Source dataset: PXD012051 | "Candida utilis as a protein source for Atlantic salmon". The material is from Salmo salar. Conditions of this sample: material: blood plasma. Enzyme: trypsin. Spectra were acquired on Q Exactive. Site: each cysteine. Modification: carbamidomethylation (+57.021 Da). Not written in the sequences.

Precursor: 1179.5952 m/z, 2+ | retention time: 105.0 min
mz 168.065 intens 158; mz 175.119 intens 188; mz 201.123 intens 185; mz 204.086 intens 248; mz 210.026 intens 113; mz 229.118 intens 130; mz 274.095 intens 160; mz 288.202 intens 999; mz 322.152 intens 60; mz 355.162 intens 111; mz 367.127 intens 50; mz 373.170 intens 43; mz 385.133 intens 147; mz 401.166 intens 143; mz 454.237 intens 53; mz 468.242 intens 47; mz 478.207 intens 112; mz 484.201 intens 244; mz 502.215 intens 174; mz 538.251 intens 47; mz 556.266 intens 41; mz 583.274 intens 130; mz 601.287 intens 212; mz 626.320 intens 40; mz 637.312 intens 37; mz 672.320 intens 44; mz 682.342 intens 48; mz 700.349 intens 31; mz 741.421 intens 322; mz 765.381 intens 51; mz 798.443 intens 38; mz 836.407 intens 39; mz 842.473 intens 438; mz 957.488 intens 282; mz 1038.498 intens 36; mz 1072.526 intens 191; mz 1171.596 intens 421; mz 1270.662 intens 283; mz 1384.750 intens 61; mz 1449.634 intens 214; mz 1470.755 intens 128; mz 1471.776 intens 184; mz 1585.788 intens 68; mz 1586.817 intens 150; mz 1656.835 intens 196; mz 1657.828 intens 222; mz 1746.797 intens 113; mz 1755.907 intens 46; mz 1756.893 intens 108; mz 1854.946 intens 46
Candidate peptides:
1. TEGDTVVADSLVVDDTPAAVDIR (0.90)
Formula: C99H164N26O40; Matched intensity: 57%; Backbone bonds with an ion: 13 of 22; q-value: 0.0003; From protein: Uncharacterized protein isoform X1 (LOC106589948, A0A1S3Q909); Residues: 64-86; Taxon: Salmo salar
Marked peaks: 175.119: y(1), 201.123: internal TV, 229.118: internal DI, 288.202: y(2), 373.170: internal GDTV, 385.133: b(4)-H2O, 741.421: y(7), 842.473: y(8), 957.488: y(9), 1072.526: y(10), 1171.596: y(11), 1270.662: y(12), 1470.755: y(14), 1585.788: y(15), 1656.835: y(16), 1657.828: y(16) iso1, 1755.907: y(17), 1854.946: y(18)